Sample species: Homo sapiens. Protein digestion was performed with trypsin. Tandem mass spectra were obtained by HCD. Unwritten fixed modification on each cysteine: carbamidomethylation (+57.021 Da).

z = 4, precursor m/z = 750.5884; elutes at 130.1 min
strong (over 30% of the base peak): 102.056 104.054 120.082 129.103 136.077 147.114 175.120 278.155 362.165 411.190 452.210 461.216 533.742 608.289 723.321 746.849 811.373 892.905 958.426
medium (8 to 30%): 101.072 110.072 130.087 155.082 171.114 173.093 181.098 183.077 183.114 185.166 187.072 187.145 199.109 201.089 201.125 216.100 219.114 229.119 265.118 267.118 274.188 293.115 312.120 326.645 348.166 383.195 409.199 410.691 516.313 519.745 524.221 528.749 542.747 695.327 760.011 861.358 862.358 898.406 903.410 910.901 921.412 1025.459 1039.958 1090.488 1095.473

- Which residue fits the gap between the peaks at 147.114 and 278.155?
  A difference of 131.041 is observed; it matches methionine (M), residue mass 131.040.

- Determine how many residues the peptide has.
  The peptide has 25 residues.

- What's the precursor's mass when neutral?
  The neutral mass is 2998.324 Da, from (m/z − 1.00728) × 4.

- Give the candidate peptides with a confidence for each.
  N[Deamidated]HRDAGAPTYMYEFQYRPSFSSDMK
Posterior probability: 99%
Lower-ranked matches: none

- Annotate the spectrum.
  Y immonium 136.077, b7 723.321, y14 2+ 892.905, y2 278.155, y15 2+ 958.426, b9-H2O 2+ 452.210, y1-H2O 129.103, y1 147.114, b7 2+ 362.165, y12 2+ 746.849, F immonium 120.082, y13 2+ 811.373, b9 2+ 461.216, b10-H2O 2+ 533.742, M immonium 104.054, E immonium 102.056, y16 2+ 1039.958, PT-CO internal 171.114, b10 2+ 542.747, H immonium 110.072, y1-NH3 130.087, b8 2+ 410.691, Q immonium 101.072, a7 695.327, PT internal 199.109, b4 524.221, b9-H2O 903.410, PT-H2O internal 181.098, y17 2+ 1090.488, y8 898.406, b6 2+ 326.645, b3 409.199, TY internal 265.118, b9 921.412, YE internal 293.115, DA internal 187.072

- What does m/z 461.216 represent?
  The annotation at m/z 461.216 is b9 2+, which stands for the first 9 residues (NHRDAGAPT), charge 2+.

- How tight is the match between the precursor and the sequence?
  By calculation the m/z is 750.5826, which means an error of +7.7 ppm.